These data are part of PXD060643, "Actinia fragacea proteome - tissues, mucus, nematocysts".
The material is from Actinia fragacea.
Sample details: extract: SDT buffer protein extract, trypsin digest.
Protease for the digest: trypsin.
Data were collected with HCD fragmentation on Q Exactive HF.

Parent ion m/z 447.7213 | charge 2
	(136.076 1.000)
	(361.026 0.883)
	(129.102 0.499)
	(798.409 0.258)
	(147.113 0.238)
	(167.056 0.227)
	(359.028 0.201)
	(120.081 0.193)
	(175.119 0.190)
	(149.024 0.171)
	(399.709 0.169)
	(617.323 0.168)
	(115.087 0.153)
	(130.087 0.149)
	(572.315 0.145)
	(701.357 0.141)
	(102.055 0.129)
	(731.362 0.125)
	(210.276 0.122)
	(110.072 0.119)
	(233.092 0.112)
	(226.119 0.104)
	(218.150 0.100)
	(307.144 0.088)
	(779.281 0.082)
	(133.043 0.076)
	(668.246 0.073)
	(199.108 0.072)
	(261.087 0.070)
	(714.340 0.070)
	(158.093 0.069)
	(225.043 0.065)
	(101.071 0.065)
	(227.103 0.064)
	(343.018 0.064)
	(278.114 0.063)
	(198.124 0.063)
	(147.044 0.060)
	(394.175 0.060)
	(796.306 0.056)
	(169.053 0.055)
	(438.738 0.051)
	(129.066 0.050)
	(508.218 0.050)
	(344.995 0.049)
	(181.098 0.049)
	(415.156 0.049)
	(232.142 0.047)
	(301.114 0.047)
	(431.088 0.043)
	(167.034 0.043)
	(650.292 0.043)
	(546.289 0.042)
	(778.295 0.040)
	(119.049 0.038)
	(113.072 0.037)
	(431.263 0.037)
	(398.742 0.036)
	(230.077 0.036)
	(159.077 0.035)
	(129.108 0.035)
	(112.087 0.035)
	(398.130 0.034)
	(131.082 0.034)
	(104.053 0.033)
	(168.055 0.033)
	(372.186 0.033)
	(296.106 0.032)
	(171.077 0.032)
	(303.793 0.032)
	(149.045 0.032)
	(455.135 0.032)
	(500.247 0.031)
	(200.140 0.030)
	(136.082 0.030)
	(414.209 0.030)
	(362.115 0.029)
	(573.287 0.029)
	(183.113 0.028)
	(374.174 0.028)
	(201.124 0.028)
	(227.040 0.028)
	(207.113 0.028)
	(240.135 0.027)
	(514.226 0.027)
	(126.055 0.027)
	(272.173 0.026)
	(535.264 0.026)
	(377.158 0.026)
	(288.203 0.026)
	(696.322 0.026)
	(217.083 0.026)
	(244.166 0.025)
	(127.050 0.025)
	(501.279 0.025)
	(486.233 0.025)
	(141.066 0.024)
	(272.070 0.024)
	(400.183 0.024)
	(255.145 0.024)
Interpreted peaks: 147.113 is y1; 218.150 is y2; 431.263 is y4; 546.289 is y5; 617.323 is y6; 731.362 is y7; 278.114 is b2; 129.102 is y1-H2O; 130.087 is y1-NH3; 200.140 is y2-H2O; 201.124 is y2-NH3; 714.340 is y7-NH3; 261.087 is b2-NH3; 301.114 is internal NAD; 400.183 is internal ADNV; 415.156 is internal NADN; 136.076 is imm. Y
Interpretation: YNADNVAK (99%)
Modified residues: none; Monoisotopic mass: 893.4243 Da; Precursor error: +4.2 ppm; Backbone bonds with an ion: 6 of 7; Stretches of unproven order: N5-V6